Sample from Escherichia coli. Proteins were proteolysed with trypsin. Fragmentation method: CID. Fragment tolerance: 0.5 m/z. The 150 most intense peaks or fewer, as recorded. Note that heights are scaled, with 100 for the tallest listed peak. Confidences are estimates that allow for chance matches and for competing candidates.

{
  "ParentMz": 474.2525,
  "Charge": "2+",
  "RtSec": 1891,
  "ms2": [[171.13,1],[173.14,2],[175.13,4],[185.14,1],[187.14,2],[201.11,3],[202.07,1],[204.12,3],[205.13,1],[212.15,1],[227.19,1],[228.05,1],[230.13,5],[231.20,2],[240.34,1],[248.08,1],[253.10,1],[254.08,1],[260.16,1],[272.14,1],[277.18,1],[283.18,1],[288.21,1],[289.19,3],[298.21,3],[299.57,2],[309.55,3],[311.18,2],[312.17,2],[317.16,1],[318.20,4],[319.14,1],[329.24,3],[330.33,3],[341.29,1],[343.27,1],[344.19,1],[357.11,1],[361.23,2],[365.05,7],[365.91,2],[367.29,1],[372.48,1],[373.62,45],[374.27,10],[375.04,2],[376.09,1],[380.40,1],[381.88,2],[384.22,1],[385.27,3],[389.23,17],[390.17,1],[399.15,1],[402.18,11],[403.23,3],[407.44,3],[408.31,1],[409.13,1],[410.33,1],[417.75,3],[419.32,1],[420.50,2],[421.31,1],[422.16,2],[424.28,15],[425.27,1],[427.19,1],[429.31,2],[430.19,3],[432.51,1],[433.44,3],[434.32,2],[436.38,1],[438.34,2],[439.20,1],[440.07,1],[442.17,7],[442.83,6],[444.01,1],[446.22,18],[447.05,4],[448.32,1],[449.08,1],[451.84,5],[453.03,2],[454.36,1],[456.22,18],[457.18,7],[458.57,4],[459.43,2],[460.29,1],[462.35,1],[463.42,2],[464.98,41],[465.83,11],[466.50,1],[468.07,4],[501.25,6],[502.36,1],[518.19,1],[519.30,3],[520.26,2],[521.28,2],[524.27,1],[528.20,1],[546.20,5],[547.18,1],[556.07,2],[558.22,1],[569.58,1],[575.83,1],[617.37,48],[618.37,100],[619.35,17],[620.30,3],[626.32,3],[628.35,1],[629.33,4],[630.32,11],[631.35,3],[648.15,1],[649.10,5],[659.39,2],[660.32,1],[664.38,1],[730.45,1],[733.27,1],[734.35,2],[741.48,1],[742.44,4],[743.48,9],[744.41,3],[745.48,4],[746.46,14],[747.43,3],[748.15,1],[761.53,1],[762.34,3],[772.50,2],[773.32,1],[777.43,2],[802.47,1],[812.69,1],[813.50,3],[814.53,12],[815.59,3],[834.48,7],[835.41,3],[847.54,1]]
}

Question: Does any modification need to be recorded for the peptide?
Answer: Yes, the peptide is modified: oxidation on M3.

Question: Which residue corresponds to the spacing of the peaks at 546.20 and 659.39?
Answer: The peaks are 113.19 apart, matching leucine or isoleucine (L/I) with residue mass 113.08.

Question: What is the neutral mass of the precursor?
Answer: 946.490 Da, i.e. (m/z − 1.00728) × 2.

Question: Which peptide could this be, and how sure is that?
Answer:
- IGM[Oxidation]EVLNR (0.99)

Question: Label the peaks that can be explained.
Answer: 175.13 = y1+, 289.19 = y2+, 402.18 = y3+, 501.25 = y4+, 630.32 = y5+, 777.43 = y6+, 389.23 = y6++, 318.20 = b3+, 546.20 = b5+, 659.39 = b6+, 464.98 = precursor-H2O++, 403.23 = y3+ M+1, 502.36 = y4+ M+1, 547.18 = b5+ M+1, 660.32 = b6+ M+1